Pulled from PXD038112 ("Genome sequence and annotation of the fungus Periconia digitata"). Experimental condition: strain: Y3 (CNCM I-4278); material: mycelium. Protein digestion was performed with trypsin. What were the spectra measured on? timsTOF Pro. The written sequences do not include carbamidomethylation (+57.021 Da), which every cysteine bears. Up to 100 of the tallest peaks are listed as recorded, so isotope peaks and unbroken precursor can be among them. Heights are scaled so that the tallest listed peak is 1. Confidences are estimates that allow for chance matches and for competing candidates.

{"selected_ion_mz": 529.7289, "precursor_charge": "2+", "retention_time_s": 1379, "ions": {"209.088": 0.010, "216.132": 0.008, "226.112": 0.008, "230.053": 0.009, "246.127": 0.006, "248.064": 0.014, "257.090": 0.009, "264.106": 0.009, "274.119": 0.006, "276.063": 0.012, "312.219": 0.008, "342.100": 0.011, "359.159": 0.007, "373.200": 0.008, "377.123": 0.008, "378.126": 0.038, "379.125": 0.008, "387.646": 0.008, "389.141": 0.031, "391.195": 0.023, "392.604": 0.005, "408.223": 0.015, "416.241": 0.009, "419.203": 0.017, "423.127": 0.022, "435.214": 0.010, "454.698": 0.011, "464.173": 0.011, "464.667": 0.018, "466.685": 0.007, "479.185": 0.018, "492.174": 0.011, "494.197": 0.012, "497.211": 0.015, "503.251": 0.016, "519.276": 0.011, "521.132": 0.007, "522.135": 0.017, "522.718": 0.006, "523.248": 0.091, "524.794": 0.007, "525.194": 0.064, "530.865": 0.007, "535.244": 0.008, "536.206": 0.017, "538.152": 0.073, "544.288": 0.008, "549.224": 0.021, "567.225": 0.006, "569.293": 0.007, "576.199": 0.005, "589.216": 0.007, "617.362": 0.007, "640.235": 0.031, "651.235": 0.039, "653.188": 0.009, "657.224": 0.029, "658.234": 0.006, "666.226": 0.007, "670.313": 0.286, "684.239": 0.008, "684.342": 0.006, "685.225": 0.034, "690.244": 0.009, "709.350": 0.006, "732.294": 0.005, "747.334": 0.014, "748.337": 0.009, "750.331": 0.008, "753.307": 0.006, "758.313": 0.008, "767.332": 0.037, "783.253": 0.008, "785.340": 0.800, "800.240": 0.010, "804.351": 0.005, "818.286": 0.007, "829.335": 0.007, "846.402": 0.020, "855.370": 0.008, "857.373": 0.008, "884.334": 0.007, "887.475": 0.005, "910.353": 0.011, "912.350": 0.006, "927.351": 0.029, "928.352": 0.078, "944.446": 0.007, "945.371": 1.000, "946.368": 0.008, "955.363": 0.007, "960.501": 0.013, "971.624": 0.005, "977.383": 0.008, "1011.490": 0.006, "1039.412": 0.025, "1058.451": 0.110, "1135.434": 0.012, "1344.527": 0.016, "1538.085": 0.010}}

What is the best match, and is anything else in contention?
  ICDFDFNK, 0.99

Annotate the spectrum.
246.127 [a2] | 274.119 [b2] | 276.063 [CD internal] | 378.126 [DFD internal] | 389.141 [b3] | 391.195 [y3-NH3] | 408.223 [y3] | 423.127 [CDF internal] | 523.248 [y4] | 525.194 [DFDF internal] | 536.206 [b4] | 651.235 [b5] | 670.313 [y5] | 767.332 [y6-H2O] | 785.340 [y6] | 912.350 [b7] | 927.351 [y7-H2O] | 928.352 [y7-NH3] | 945.371 [y7] | 946.368 [y7 isotope] | 1058.451 [precursor]

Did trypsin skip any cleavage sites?
Count: 0.

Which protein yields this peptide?
Histone-binding protein RBBP4-like N-terminal domain-containing protein (PDIGIT_LOCUS2693, A0A9W4U797), residues 437 to 444.

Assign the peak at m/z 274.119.
Assignment for m/z 274.119: b2, i.e. the first 2 residues (IC), charge 1+.

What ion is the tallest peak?
The signal at m/z 945.371 is annotated y7: the last 7 residues (CDFDFNK), charge 1+.